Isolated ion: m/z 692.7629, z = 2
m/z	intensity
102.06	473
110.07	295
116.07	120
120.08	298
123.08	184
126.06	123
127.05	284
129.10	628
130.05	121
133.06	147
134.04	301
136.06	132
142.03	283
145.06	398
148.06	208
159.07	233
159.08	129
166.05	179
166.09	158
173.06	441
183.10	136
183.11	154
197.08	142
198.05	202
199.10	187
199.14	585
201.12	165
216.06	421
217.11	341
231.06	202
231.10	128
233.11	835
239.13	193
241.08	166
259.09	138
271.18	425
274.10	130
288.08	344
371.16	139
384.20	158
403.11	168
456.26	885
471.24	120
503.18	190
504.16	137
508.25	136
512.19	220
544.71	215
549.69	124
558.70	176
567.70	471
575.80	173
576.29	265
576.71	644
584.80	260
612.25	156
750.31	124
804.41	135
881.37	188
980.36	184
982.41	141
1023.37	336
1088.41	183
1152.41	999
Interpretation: GDDDTSRM[Oxidation]EEVD
Est. probability: 0.99
Other candidates: none close
Chemical formula: C51H81N15O28S
Theoretical neutral mass: 1383.5096 Da
Cleavages seen: 7 of 11
Protein's organism: Mus musculus
Peak labels:
102.06	473	imm E
110.07	295	?
116.07	120	?
120.08	298	?
123.08	184	?
126.06	123	?
127.05	284	?
129.10	628	?
130.05	121	?
133.06	147	?
134.04	301	y1
136.06	132	?
142.03	283	?
145.06	398	a2
148.06	208	?
159.07	233	?
159.08	129	?
166.05	179	?
166.09	158	?
173.06	441	b2
183.10	136	?
183.11	154	?
197.08	142	?
198.05	202	?
199.10	187	?
199.14	585	?
201.12	165	?
216.06	421	?
217.11	341	?
231.06	202	?
231.10	128	?
233.11	835	y2
239.13	193	?
241.08	166	?
259.09	138	?
271.18	425	?
274.10	130	?
288.08	344	b3
371.16	139	?
384.20	158	?
403.11	168	b4
456.26	885	?
471.24	120	?
503.18	190	b9-H2O++
504.16	137	b5
508.25	136	?
512.19	220	b9++
544.71	215	?
549.69	124	?
558.70	176	?
567.70	471	b10-H2O++
575.80	173	?
576.29	265	?
576.71	644	b10++
584.80	260	?
612.25	156	?
750.31	124	?
804.41	135	?
881.37	188	y7
980.36	184	?
982.41	141	y8
1023.37	336	b9
1088.41	183	b10-CH4SO
1152.41	999	b10

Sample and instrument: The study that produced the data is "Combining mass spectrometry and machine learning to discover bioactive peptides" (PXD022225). The sample originates from Mus musculus. Recorded for this sample: material: brain; strain: C57BL/KS; genotype: Lepr db/+; health: lean control; time: age 15 weeks. The samples were not digested with a protease. The method of fragmentation was HCD.